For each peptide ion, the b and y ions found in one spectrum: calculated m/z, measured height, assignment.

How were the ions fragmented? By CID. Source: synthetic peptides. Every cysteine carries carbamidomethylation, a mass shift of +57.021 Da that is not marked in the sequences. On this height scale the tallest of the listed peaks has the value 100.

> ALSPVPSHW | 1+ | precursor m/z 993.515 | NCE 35
[342.16, 16] "y2"; [369.21, 1] "b4"; [429.19, 3] "y3"; [468.28, 2] "b5";
[526.24, 100] "y4"; [565.33, 1] "b6"; [625.31, 3] "y5"; [652.37, 2] "b7";
[722.36, 54] "y6"; [789.43, 41] "b8"; [809.39, 24] "y7"; [922.48, 1] "y8"

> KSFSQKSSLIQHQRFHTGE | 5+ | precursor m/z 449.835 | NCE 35
[148.06, 14] "y1"; [182.10, 1] "b3++"; [205.08, 4] "y2"; [216.13, 2] "b2";
[222.10, 1] "y4++"; [236.13, 1] "b6+++"; [265.14, 1] "b7+++"; [292.14, 1] "y7+++";
[294.16, 1] "b8+++"; [306.13, 6] "y3"; [331.85, 2] "b9+++"; [337.83, 4] "y8+++";
[353.70, 3] "b6++"; [363.20, 7] "b3"; [369.54, 3] "b10+++"; [373.68, 2] "y6++";
[380.52, 3] "y9+++"; [397.21, 3] "b7++"; [412.23, 10] "b11+++"; [418.21, 10] "y10+++";
[437.71, 76] "y7++"; [440.73, 19] "b8++"; [443.19, 100] "y4"; [450.23, 1] "b4";
[455.91, 1] "y11+++"; [457.92, 3] "b12+++"; [484.92, 3] "y12+++"; [497.27, 45] "b9++";
[500.60, 11] "b13+++"; [506.24, 36] "y8++"; [513.93, 22] "y13+++"; [552.64, 19] "b14+++";
[553.81, 13] "b10++"; [556.63, 15] "y14+++"; [570.27, 44] "y9++"; [578.29, 8] "b5";
[590.26, 2] "y5"; [599.31, 2] "y15+++"; [601.66, 15] "b15+++"; [617.84, 9] "b11++";
[626.81, 10] "y10++"; [628.32, 55] "y16+++"; [647.35, 3] "b16+++"; [681.03, 1] "b17+++";
[683.35, 4] "y11++"; [686.37, 1] "b12++"; [700.04, 1] "b18+++"; [706.36, 3] "y18+++";
[706.39, 3] "b6"; [726.87, 3] "y12++"; [746.36, 1] "y6"; [770.39, 3] "y13++";
[793.42, 1] "b7"; [828.45, 1] "b14++"; [834.43, 2] "y14++"; [874.42, 1] "y7";
[880.45, 1] "b8"; [970.52, 1] "b16++"; [993.54, 1] "b9"; [1011.48, 1] "y8";
[1021.04, 1] "b17++"

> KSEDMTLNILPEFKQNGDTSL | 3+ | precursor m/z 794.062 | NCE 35
[320.18, 3] "y3"; [345.18, 5] "b3"; [403.19, 2] "b7++"; [431.72, 2] "y8++";
[435.21, 2] "y4"; [460.20, 5] "b4"; [460.21, 5] "b8++"; [492.23, 6] "y5";
[505.25, 3] "y9++"; [516.76, 47] "b9++"; [573.30, 52] "b10++"; [591.24, 8] "b5";
[606.27, 22] "y6"; [618.30, 98] "y11++"; [621.82, 6] "b11++"; [674.84, 27] "y12++";
[686.34, 18] "b12++"; [692.29, 11] "b6"; [731.38, 12] "y13++"; [805.38, 6] "b7";
[823.93, 5] "b14++"; [862.43, 14] "y8"; [887.96, 20] "b15++"; [895.47, 3] "y16++";
[919.42, 20] "b8"; [944.98, 29] "b16++"; [973.49, 13] "b17++"; [1009.49, 10] "y9";
[1018.50, 5] "y18++"; [1031.00, 26] "b18++"; [1032.50, 68] "b9"; [1081.53, 63] "b19++";
[1125.04, 37] "b20++"; [1126.54, 10] "y20++"; [1138.54, 4] "y10"; [1145.59, 75] "b10";
[1235.59, 100] "y11"; [1242.64, 2] "b11"; [1348.67, 3] "y12"; [1371.68, 1] "b12"